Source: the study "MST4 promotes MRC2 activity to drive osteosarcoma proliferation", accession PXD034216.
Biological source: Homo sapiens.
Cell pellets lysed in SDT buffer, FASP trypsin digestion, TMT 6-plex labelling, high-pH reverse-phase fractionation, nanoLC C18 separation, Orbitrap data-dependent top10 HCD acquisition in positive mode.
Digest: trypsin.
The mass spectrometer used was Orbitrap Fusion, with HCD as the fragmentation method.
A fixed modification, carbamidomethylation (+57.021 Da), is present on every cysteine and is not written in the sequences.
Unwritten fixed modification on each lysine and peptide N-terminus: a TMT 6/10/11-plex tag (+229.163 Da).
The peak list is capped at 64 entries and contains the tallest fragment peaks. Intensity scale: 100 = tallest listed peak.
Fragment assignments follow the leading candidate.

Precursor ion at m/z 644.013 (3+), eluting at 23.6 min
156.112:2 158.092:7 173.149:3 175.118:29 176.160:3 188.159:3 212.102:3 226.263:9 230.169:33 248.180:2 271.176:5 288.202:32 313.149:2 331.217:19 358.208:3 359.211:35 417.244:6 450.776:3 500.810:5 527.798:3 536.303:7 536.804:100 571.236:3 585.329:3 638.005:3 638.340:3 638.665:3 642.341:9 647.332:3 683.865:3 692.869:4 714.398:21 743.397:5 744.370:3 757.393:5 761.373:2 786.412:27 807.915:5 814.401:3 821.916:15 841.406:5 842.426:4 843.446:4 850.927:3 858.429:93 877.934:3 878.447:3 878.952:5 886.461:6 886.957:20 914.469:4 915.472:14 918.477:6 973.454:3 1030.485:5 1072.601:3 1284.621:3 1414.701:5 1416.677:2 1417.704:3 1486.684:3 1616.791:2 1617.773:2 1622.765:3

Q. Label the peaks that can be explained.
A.
175.118 y1 +R
288.202 y2 +I
417.244 y3 +E
647.332 y5 +TE
761.373 y6 +N
858.429 y7 +P
973.454 y8 +D
786.412 y12(2+)
359.211 b1 +E
450.776 b4(2+) +PSK
1072.601 b6 +GD
536.804 b6(2+)
585.329 b7(2+) +P
692.869 b9(2+) +NT
757.393 b10(2+) +E
821.916 b11(2+) +E
158.092 y1-NH3
271.176 y2-NH3
841.406 y7-NH3
527.798 b6-H2O(2+)
683.865 b9-H2O(2+)
331.217 a1
638.005 prec-H2O(3+)
638.340 prec-NH3(3+)
212.102 int. PN
313.149 int. PNT
571.236 int. PNTEE
714.398 int. PSKGD
230.169 intact tag

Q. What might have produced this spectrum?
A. {"EPSKGDPNTEEIR": "confident, 99%"}